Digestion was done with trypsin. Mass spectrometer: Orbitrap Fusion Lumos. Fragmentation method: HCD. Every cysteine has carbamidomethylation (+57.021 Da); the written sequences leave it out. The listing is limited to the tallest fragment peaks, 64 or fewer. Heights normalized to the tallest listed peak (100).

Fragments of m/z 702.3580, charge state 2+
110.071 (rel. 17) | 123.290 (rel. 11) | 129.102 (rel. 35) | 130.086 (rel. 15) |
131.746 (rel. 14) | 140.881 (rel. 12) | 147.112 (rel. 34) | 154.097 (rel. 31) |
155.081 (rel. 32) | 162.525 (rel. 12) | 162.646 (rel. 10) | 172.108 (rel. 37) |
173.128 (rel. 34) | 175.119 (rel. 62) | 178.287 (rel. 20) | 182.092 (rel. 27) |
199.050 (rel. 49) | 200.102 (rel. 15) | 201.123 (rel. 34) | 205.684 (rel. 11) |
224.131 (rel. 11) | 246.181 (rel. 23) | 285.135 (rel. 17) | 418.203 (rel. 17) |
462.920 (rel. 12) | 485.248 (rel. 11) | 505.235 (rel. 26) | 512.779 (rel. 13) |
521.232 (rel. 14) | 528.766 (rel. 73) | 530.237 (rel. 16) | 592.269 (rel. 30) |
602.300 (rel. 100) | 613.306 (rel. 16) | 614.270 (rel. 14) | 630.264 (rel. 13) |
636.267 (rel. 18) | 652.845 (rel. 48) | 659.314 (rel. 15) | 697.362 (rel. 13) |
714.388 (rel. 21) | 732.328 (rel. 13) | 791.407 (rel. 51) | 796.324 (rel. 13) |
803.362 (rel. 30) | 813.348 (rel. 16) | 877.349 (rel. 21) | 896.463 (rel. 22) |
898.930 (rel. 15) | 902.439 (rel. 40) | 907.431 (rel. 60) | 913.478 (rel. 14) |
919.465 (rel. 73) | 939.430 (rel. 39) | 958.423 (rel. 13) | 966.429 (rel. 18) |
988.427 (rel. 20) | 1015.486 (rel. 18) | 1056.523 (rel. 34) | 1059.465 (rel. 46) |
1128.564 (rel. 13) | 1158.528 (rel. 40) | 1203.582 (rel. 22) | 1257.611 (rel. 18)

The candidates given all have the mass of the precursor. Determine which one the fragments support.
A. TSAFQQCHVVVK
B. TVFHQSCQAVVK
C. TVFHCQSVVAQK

Answer: B
How many b and y ions match? 6 for A, 16 for B and 9 for C.

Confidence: 0.99
Peak annotations:
H immonium	110.07
y1-H2O+	129.10
y1-NH3+	130.09
y1+	147.11
internal-QA-CO	172.11
a2+	173.13
internal-QA	200.10
b2+	201.12
y2+	246.18
internal-FH	285.14
b4+	485.25
b9-H2O++	521.23
y9++	528.77
b9++	530.24
y10++	602.30
b5+	613.31
y7+	791.41
y8-NH3+	902.44
y8+	919.47
b8+	988.43
y9+	1056.52
b9+	1059.47
b10+	1158.53
y10+	1203.58
b11+	1257.61